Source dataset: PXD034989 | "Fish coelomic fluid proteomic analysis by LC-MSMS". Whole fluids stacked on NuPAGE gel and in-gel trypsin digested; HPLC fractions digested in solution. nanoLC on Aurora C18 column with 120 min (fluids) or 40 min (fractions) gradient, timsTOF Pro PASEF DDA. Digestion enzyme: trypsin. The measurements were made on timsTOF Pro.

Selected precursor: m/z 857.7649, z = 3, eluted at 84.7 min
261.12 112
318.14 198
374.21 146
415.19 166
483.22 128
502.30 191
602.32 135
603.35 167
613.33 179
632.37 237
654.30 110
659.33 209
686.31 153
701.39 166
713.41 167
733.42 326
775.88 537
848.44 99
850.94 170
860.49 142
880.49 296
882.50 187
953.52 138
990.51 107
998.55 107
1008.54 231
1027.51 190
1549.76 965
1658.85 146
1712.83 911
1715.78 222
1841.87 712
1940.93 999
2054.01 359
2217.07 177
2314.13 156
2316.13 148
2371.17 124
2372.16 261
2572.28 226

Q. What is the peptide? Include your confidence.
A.
1) SLGPYLVEYPYEYHFIINEPK: 0.99

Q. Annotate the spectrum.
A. 261.12: internal-PY | 318.14: internal-GPY | 374.21: internal-PYL | 602.32: internal-PYLVE | 613.33: b6-H2O | 713.41: y6 | 860.49: y7 | 1027.51: y16++ | 1549.76: y12 | 1712.83: y13 | 1841.87: y14 | 1940.93: y15 | 2054.01: y16 | 2217.07: y17 | 2314.13: y18 | 2371.17: y19 | 2372.16: y19 M+1
Looks chimeric with: DSITTWQFTGISLSR, 2+, precursor 856.43. Ions: 632.37: y6 | 733.42: y7 | 880.49: y8 | 1008.54: y9